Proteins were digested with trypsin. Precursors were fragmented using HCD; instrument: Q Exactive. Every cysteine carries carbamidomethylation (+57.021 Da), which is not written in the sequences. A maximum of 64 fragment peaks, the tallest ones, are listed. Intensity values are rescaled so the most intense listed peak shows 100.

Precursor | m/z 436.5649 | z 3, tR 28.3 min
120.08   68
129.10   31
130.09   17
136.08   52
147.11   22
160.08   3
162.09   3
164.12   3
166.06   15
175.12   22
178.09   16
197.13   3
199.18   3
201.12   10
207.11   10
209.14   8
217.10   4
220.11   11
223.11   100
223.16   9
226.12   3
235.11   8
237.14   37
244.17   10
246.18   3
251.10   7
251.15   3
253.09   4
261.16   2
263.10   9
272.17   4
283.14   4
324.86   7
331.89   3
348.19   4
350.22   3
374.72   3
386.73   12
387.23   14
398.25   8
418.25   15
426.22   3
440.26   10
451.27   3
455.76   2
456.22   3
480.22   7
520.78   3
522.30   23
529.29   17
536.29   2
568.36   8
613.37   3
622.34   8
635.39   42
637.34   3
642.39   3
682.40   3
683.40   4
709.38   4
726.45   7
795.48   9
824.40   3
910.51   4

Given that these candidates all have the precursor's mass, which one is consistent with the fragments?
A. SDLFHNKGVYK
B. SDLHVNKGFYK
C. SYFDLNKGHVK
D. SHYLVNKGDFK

C
Matched b and y ions by option: 1 for A, 2 for B, 11 for C and 1 for D.

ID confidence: 0.99
Fragment annotation: y1+ = 147.11; y2+ = 246.18; y4+ = 440.26; y5+ = 568.36; y6+ = 682.40; y7+ = 795.48; y7++ = 398.25; y8+ = 910.51; y8++ = 455.76; y9++ = 529.29; b2+ = 251.10; y1-H2O+ = 129.10; y1-NH3+ = 130.09; y9-NH3++ = 520.78; a2+ = 223.11; int(HV-CO) = 209.14; int(FD-CO) = 235.11; int(HV) = 237.14; int(FD) = 263.10; immonium F = 120.08; immonium Y = 136.08